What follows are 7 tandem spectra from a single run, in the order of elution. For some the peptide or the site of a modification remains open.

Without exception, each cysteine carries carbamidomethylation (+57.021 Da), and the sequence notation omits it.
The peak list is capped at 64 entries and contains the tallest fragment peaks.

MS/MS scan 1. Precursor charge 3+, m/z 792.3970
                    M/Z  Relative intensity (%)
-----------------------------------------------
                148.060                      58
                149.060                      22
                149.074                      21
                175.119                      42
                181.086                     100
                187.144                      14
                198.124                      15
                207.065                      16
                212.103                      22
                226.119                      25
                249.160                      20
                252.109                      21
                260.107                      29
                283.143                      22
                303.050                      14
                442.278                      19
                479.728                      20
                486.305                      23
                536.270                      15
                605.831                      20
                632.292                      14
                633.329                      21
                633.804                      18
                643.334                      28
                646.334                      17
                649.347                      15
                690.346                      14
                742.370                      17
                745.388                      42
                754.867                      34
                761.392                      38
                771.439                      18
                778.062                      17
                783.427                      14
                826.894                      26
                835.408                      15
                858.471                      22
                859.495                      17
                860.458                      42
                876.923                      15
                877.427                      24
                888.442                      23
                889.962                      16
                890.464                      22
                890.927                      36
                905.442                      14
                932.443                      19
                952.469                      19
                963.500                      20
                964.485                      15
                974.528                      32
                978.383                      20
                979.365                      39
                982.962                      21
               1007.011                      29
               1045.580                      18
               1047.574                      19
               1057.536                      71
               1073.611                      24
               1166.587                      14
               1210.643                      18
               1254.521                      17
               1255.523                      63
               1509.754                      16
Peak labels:
| m/z | ion |
|---|---|
| 175.119 | y1 +R |
| 745.388 | y6 |
| 858.471 | y7 +L |
| 889.962 | y16^2 |
| 963.500 | y17^2 +F |
| 1007.011 | y18^2 +S |
| 1057.536 | y19^2 +T |
| 260.107 | b2 +MQ |
| 890.464 | y16^2+i |
Interpretation: MQTSFGADRIAEAHLLEQAER selected as M+2
Probability correct: 0.90
Next best: none
Modified residues: none

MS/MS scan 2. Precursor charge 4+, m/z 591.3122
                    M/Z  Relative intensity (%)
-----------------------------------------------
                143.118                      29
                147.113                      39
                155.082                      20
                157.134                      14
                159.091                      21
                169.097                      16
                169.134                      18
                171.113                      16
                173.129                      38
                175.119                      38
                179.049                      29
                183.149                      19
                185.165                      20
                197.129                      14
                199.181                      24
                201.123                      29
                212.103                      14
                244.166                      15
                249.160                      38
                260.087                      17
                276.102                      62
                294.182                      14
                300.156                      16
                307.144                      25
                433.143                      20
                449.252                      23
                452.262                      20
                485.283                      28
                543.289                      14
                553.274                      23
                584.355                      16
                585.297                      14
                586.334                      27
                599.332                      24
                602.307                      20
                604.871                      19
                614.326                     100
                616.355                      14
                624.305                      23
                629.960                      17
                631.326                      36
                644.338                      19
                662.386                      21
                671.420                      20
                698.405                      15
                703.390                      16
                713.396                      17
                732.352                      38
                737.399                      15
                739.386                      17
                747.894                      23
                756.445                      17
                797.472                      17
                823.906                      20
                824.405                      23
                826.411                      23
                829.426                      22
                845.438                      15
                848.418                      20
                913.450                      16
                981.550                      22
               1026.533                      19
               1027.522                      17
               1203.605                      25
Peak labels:
| m/z | ion |
|---|---|
| 147.113 | y1 +K |
| 294.182 | y2 +F |
| 197.129 | y3^2 +V |
| 1203.605 | y10 |
| 602.307 | y10^2 |
| 823.906 | y15^2 |
| 485.283 | b4 |
| 614.326 | b5 +E |
| 713.396 | b6 +V |
| 586.334 | a5 |
| 824.405 | y15^2+i |
Interpretation: RISQEVSGDALGEEFKGYVFK selected as M+3
Probability correct: 0.40
Next best: RLSQEVSGDALGEEFKGYVFK selected as M+3 (prob. 0.40)
The I/L forms fit the peaks equally well.

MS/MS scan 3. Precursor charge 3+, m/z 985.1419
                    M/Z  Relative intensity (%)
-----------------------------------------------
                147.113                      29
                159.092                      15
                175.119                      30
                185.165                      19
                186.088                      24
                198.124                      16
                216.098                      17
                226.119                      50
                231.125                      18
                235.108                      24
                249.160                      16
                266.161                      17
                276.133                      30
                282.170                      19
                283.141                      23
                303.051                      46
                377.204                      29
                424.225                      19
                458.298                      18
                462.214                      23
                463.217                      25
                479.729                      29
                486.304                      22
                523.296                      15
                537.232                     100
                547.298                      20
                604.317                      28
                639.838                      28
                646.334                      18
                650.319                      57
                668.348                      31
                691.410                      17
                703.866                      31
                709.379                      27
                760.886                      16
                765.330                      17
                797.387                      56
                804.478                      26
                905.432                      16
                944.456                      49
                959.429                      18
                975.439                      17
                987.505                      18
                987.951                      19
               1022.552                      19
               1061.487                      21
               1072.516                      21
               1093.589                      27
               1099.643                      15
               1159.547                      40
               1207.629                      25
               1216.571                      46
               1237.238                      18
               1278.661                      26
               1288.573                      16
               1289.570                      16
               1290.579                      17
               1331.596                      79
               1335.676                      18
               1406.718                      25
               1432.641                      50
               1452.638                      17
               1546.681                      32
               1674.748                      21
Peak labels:
| m/z | ion |
|---|---|
| 147.113 | y1 +K |
| 377.204 | y3 +TE |
| 537.232 | y4 +C |
| 650.319 | y5 +I |
| 797.387 | y6 +F |
| 944.456 | y7 +F |
| 1072.516 | y8 +Q |
| 1159.547 | y9 +S |
| 1216.571 | y10 +G |
| 1331.596 | y11 +N[Deamidated] |
| 1432.641 | y12 +T |
| 1546.681 | y13 +N |
| 1674.748 | y15 +GA |
| 266.161 | b2 +KH |
| 424.225 | b4 +TG |
| 804.478 | b8 |
| 1022.552 | b10 +SM |
| 1093.589 | b11 +A |
| 547.298 | b11^2 |
| 1207.629 | b12 +N |
| 604.317 | b12^2 |
| 1278.661 | b13 +A |
| 639.838 | b13^2 |
| 1335.676 | b14 +G |
| 668.348 | b14^2 |
| 1406.718 | b15 +A |
| 703.866 | b15^2 |
| 760.886 | b16^2 +N |
| 765.330 | y13-NH3^2 |
| 186.088 | internal-AN |
| 216.098 | internal-NT |
| 276.133 | internal-QF |
Interpretation: KHTGPGILSMANAGANTN[Deamidated]GSQFFICTEK selected as M+1
Probability correct: 0.90
Next best: none
Modified residues: deamidation on N18 | From protein: Peptidyl-prolyl cis-trans isomerase CYP19-1 (CYP19-1, Q38900) | Protein positions: 99-126

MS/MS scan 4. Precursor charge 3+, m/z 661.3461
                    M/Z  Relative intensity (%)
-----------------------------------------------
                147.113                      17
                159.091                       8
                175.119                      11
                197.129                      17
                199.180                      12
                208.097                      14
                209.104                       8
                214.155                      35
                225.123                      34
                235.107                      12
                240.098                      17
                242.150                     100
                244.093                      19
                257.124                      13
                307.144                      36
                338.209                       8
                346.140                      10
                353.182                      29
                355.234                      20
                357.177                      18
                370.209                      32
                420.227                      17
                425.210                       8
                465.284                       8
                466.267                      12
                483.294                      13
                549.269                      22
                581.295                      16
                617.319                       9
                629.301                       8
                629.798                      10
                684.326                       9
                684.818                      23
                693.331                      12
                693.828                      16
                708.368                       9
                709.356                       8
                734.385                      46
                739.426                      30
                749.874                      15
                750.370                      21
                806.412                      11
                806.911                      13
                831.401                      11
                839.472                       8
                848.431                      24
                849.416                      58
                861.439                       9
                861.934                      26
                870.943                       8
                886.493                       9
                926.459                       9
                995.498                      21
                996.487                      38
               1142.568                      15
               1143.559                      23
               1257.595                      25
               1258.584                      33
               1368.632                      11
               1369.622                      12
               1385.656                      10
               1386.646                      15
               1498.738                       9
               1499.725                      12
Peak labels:
| m/z | ion |
|---|---|
| 147.113 | y1 +K |
| 307.144 | y2 +C |
| 420.227 | y3 +L |
| 549.269 | y4 +E |
| 734.385 | y6 +GK |
| 848.431 | y7 +N |
| 995.498 | y8 +F |
| 1142.568 | y9 +F |
| 1257.595 | y10 +D |
| 629.301 | y10^2 |
| 1385.656 | y11 +Q |
| 693.331 | y11^2 |
| 1498.738 | y12 +L |
| 749.874 | y12^2 |
| 806.412 | y13^2 +L |
| 242.150 | b2 +IQ |
| 370.209 | b3 +Q |
| 483.294 | b4 +L |
| 831.401 | y7-NH3 |
| 1368.632 | y11-NH3 |
| 684.326 | y11-H2O^2 |
| 684.818 | y11-NH3^2 |
| 861.439 | y14-H2O^2 |
| 861.934 | y14-NH3^2 |
| 225.123 | b2-NH3 |
| 353.182 | b3-NH3 |
| 465.284 | b4-H2O |
| 466.267 | b4-NH3 |
| 708.368 | b12-NH3^2 |
| 214.155 | a2 |
| 244.093 | internal-QD |
| 257.124 | internal-QQ |
| 355.234 | internal-QLL |
| 357.177 | internal-LQD |
| 629.798 | y10^2+i |
| 693.828 | y11^2+i |
| 750.370 | y12^2+i |
| 806.911 | y13^2+i |
Interpretation: IQQLLQDFFNGKELCK selected as M+1
Probability correct: 0.85
Next best: IQQLLQDFFN[Deamidated]GKELCK (prob. 0.15)
The extra dalton could be deamidation or an isotope peak.
Modified residues: only the fixed ones

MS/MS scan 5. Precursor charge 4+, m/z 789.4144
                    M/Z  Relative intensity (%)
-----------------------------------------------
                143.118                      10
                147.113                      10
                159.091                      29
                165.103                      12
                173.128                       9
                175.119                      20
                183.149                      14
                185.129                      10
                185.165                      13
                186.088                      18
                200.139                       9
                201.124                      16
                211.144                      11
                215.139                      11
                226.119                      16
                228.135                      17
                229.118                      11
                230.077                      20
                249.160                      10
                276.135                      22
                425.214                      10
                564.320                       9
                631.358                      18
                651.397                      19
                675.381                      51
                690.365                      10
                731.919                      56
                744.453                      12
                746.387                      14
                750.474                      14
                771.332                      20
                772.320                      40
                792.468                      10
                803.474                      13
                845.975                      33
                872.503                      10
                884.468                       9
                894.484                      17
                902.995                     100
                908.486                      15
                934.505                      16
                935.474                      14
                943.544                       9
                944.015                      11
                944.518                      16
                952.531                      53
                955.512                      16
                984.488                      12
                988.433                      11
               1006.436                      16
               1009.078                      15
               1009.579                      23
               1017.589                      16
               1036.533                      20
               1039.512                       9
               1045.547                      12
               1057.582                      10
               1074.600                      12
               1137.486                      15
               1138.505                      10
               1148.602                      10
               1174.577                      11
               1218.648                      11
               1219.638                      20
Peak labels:
| m/z | ion |
|---|---|
| 175.119 | y1 +R |
| 675.381 | y11^2 |
| 731.919 | y12^2 +I |
| 845.975 | y14^2 +LD |
| 564.320 | y14^3 |
| 902.995 | y15^2 +N |
| 952.531 | y16^2 +V |
| 1009.078 | y17^2 +L |
| 1074.600 | y18^2 +M |
| 186.088 | b3 +GGA |
| 1137.486 | b12 |
| 894.484 | y15-NH3^2 |
| 944.015 | y16-NH3^2 |
| 988.433 | b11-H2O |
| 183.149 | internal-IP-CO |
| 200.139 | internal-NL-CO |
| 201.124 | internal-EV-CO |
| 211.144 | internal-IP |
| 228.135 | internal-NL |
| 229.118 | internal-EV |
| 276.135 | internal-GAF |
| 159.091 | W immonium |
| 944.518 | y16-NH3^2+i |
| 1009.579 | y17^2+i |
Interpretation: GGAFTGEVSAEMLVNLDIPWVILGHSERR selected as M+1
Probability correct: 0.90
Next best: none
Modified residues: none | From protein: Triosephosphate isomerase, cytosolic (CTIMC, P48491) | Protein positions: 72-100

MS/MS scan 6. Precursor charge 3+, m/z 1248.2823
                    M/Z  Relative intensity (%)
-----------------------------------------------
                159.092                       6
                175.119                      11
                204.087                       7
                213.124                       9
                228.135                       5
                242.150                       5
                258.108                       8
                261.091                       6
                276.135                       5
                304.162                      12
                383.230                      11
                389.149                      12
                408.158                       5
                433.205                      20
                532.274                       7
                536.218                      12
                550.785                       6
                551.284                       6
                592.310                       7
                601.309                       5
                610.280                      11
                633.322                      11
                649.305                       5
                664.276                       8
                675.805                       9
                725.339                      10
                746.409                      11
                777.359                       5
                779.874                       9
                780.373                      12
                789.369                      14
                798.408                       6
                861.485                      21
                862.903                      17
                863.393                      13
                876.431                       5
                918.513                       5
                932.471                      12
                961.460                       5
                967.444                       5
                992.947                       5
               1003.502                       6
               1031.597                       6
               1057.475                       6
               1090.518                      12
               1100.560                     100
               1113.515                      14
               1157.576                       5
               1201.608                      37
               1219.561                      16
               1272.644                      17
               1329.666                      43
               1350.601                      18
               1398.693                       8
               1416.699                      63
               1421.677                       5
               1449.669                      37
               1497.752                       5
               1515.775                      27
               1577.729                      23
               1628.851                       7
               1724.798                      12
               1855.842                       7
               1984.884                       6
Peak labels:
| m/z | ion |
|---|---|
| 175.119 | y1 +R |
| 304.162 | y2 +E |
| 433.205 | y3 +E |
| 532.274 | y4 +V |
| 633.322 | y5 +T |
| 746.409 | y6 +L |
| 932.471 | y8 +GE |
| 1003.502 | y9 +A |
| 1100.560 | y10 +P |
| 550.785 | y10^2 |
| 1201.608 | y11 +T |
| 601.309 | y11^2 |
| 1272.644 | y12 +A |
| 1329.666 | y13 +G |
| 1416.699 | y14 +S |
| 1515.775 | y15 +V |
| 1628.851 | y16 +L |
| 798.408 | b7 |
| 1090.518 | b9 +YE |
| 1219.561 | b10 +E |
| 610.280 | b10^2 |
| 1350.601 | b11 +M |
| 675.805 | b11^2 |
| 1449.669 | b12 +V |
| 725.339 | b12^2 |
| 1577.729 | b13 +Q |
| 789.369 | b13^2 |
| 1724.798 | b14 +F |
| 862.903 | b14^2 |
| 1855.842 | b15 +M |
| 1984.884 | b16 +E |
| 992.947 | b16^2 |
| 1113.515 | b18^2 +QL |
| 1398.693 | y14-H2O |
| 1497.752 | y15-H2O |
| 1421.677 | a12 |
| 228.135 | internal-VQ |
| 242.150 | internal-QL |
| 258.108 | internal-EQ |
| 261.091 | internal-EM |
| 276.135 | internal-QF |
| 389.149 | internal-MEQ |
| 408.158 | internal-FME |
| 536.218 | internal-QFME |
| 551.284 | y10^2+i |
Interpretation: LAEQAERYEEMVQFMEQLVSGATPAGELTVEER selected as M+2
Probability correct: 0.90
Next best: none
Modified residues: none | From protein: 14-3-3-like protein G-BOX factor 14 kappa (GRF8, P48348) | Protein positions: 16-48

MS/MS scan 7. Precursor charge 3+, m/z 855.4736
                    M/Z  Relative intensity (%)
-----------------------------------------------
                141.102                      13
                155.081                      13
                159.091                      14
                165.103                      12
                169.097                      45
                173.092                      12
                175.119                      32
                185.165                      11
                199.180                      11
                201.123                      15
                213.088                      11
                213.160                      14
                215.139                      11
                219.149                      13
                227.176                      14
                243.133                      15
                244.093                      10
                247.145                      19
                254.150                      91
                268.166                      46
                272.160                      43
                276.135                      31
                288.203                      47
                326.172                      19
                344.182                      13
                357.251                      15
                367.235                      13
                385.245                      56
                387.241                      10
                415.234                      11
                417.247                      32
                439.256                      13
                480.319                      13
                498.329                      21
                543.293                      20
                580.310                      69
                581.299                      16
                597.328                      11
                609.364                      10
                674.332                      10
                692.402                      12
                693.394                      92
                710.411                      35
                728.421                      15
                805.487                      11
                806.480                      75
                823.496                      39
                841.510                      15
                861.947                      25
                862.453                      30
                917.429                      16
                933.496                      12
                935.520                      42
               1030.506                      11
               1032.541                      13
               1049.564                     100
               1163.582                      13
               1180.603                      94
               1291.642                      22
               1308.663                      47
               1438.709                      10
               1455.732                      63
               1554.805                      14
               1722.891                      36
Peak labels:
| m/z | ion |
|---|---|
| 175.119 | y1 +R |
| 288.203 | y2 +L |
| 417.247 | y3 +E |
| 580.310 | y4 +Y |
| 693.394 | y5 +L |
| 806.480 | y6 +I |
| 935.520 | y7 +E |
| 1049.564 | y8 +N |
| 1180.603 | y9 +M |
| 1308.663 | y10 +Q |
| 1455.732 | y11 +F |
| 1554.805 | y12 +V |
| 1722.891 | y14 +PA |
| 861.947 | y14^2 |
| 173.092 | b2 +AT |
| 272.160 | b3 +V |
| 385.245 | b4 +L |
| 498.329 | b5 +I |
| 728.421 | b7 +ET |
| 841.510 | b8 +L |
| 1032.541 | y8-NH3 |
| 1163.582 | y9-NH3 |
| 1291.642 | y10-NH3 |
| 1438.709 | y11-NH3 |
| 155.081 | b2-H2O |
| 254.150 | b3-H2O |
| 367.235 | b4-H2O |
| 480.319 | b5-H2O |
| 609.364 | b6-H2O |
| 710.411 | b7-H2O |
| 823.496 | b8-H2O |
| 357.251 | a4 |
| 141.102 | internal-PA-CO |
| 169.097 | internal-PA |
| 185.165 | internal-VL-CO |
| 199.180 | internal-LI-CO |
| 201.123 | internal-TV |
| 213.160 | internal-VL |
| 215.139 | internal-TL |
| 219.149 | internal-VF-CO |
| 227.176 | internal-LI |
| 243.133 | internal-IE |
| 244.093 | internal-NE |
| 247.145 | internal-VF |
| 268.166 | internal-PAV |
| 276.135 | internal-FQ |
| 326.172 | internal-IET-H2O |
| 344.182 | internal-IET |
| 415.234 | internal-PAVF |
| 543.293 | internal-PAVFQ |
| 674.332 | internal-PAVFQM |
| 862.453 | y14^2+i |
Interpretation: ATVLIETLPAVFQMNEILYELR selected as M+1
Probability correct: 0.99
Next best: none
Modified residues: none

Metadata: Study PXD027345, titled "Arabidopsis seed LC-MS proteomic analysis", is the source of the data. organism=Arabidopsis thaliana. The study follows total protein levels in Arabidopsis seeds at five physiological stages of germination: dry seed and 6, 26, 48 and 72 hours after imbibition, each in three biological replicates. The proteome was compared with total and polysome-associated mRNA from the same extracts to test whether changes in polysome association precede changes in protein abundance. The sample: strain: Columbia-0; material: germinating seeds; genotype: wild type; extract: total protein, chloroform/methanol precipitation, tryptic digest. Enzyme: trypsin. The mass spectrometer used was Q Exactive HF, with HCD as the fragmentation method.